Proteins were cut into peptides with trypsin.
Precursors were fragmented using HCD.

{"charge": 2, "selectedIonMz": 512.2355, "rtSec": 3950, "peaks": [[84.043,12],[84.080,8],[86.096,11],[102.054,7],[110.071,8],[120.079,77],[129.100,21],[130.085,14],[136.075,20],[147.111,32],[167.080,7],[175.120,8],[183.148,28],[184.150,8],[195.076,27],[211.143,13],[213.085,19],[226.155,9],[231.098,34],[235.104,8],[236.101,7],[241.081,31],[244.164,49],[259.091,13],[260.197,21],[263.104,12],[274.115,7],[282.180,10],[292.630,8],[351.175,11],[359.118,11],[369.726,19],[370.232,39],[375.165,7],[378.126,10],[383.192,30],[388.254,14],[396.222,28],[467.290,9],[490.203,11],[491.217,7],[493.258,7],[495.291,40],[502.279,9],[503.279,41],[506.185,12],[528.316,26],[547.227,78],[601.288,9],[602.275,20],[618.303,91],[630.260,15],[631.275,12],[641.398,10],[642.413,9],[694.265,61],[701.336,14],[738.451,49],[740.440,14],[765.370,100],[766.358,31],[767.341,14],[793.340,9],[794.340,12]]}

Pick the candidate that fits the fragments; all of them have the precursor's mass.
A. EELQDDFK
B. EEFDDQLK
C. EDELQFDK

EEFDDQLK, choice B. Match counts for b and y ions: 4 for A, 8 for B and 1 for C.

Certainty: high, 99%
Fragment annotation: 147.111 = y(1) +K | 260.197 = y(2) +L | 388.254 = y(3) +Q | 503.279 = y(4) +D | 618.303 = y(5) +D | 765.370 = y(6) +F | 383.192 = y(6)(2+) | 259.091 = b(2) +EE | 129.100 = y(1)-H2O | 130.085 = y(1)-NH3 | 601.288 = y(5)-NH3 | 241.081 = b(2)-H2O | 102.054 = a(1) | 231.098 = a(2) | 359.118 = int(DDQ) | 378.126 = int(FDD) | 506.185 = int(FDDQ) | 84.043 = Imm-E-H2O | 84.080 = Imm-K-NH3 | 86.096 = Imm-L/I | 120.079 = Imm-F